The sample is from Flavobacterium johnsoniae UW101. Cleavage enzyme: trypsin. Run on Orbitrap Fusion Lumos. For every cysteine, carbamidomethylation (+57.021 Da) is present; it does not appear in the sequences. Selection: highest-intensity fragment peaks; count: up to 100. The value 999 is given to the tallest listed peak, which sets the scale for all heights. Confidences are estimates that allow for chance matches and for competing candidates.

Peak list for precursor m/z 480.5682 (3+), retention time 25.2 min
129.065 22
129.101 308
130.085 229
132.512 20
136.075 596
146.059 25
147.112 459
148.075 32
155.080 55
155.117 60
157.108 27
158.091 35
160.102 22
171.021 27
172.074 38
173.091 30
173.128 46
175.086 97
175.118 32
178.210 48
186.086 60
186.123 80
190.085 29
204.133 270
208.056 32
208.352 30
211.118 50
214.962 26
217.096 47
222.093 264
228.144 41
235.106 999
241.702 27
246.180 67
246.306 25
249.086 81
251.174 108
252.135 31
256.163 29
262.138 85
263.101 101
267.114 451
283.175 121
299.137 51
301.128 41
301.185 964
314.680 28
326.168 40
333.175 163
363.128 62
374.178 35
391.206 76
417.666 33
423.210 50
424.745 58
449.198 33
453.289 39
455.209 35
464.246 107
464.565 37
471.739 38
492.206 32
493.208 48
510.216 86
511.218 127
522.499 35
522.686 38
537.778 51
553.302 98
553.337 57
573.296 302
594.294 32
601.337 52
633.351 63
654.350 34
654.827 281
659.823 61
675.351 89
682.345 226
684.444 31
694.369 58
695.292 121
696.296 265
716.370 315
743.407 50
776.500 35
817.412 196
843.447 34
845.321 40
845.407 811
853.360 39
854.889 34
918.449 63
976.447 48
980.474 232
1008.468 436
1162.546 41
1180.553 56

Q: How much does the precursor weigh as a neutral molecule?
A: 1438.683 Da, from (m/z − 1.00728) × 3.

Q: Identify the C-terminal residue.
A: Lysine, K.

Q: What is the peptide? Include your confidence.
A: MYARPIDEYPGK
P(correct): 99%

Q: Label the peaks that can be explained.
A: {"129.10": "y1-H2O", "130.09": "y1-NH3", "136.08": "Y immonium", "147.11": "y1", "186.12": "y2-H2O", "204.13": "y2", "267.11": "a2", "283.18": "y3-H2O", "301.19": "y3", "326.17": "internal-PID", "391.21": "internal-YAR", "455.21": "internal-PIDE", "464.25": "y4", "537.78": "y9^2+", "573.30": "y10^2+", "654.83": "y11^2+", "918.45": "y8", "976.45": "b8"}

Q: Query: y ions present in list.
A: y1, y2, y3, y4, y8, y9, y10 and y11.

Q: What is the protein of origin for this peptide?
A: Urocanate hydratase (hutU, A5FIN3), residues 84 to 95.

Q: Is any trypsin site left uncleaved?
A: Missed cleavages: none.

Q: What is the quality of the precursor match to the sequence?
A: Since the calculated m/z is 480.5711, the error works out to -6.0 ppm.